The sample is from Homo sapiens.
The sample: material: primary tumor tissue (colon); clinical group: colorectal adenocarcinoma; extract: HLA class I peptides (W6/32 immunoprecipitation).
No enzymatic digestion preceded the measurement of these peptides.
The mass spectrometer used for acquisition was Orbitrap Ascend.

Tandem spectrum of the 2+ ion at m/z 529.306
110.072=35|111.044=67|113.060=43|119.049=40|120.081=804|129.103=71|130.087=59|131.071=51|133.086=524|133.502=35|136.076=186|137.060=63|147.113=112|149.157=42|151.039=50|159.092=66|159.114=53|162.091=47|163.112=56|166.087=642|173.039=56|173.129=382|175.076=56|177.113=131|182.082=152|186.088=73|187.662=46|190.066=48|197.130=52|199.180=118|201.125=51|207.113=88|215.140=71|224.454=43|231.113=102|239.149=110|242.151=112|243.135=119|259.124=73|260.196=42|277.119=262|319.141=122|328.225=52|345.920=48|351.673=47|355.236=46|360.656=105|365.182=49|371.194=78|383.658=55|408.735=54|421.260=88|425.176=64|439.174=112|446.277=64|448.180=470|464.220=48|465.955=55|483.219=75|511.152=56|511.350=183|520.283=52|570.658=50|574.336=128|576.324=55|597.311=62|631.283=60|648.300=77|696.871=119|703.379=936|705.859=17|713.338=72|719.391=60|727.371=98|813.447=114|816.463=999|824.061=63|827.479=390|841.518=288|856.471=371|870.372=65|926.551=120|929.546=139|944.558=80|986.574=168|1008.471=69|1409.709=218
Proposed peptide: AGLLEQWLK - high
Modified residues: none | Monoisotopic mass: 1056.5968 Da | Explained intensity: 26% | Backbone bonds with an ion: 8 of 8 | Species: Homo sapiens | Measured neutral mass: 1056.597 Da
Labelled peaks: 147.113 -> y1; 260.196 -> y2; 446.277 -> y3; 574.336 -> y4; 703.379 -> y5; 816.463 -> y6; 408.735 -> y6^2; 929.546 -> y7; 986.574 -> y8; 242.151 -> b3; 355.236 -> b4; 129.103 -> y1-H2O; 130.087 -> y1-NH3; 371.194 -> internal LEQ; 159.092 -> imm. W